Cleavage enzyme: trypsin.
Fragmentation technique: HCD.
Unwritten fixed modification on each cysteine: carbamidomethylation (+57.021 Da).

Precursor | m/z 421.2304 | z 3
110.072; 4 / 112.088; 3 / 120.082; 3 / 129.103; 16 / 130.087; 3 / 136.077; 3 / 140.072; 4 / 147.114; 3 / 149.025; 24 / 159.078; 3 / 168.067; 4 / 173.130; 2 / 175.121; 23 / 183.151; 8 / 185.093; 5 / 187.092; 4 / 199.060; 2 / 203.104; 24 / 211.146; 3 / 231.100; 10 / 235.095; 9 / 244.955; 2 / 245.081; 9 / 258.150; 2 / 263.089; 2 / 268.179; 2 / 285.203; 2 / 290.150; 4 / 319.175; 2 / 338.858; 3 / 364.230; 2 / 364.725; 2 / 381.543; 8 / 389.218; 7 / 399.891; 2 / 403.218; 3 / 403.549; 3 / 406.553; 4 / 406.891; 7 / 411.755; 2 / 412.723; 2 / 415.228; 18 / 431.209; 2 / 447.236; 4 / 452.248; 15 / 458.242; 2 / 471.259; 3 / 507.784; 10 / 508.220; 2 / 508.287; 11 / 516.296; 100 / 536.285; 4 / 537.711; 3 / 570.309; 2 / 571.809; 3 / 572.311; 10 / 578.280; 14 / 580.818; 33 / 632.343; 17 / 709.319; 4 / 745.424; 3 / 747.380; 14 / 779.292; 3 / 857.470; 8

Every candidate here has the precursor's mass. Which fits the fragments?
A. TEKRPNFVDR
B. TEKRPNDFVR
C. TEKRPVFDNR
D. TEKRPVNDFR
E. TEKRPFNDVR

A fits best. Matches among the b and y ions: 10 for A, 8 for B, 7 for C, 7 for D and 8 for E.

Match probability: 99%
Ion assignments: imm R-NH3 (112.09), imm F (120.08), y1 (175.12), a2 (203.10), b2 (231.10), b4++ (258.15), y2 (290.15), y3 (389.22), p-H2O+++ (415.23), y7++ (452.25), int(PNFV) (458.24), y8-NH3++ (507.78), y8-NH3++ 13C (508.29), y8++ (516.30), y4 (536.29), y9-H2O++ (571.81), y9++ (580.82), y6 (747.38)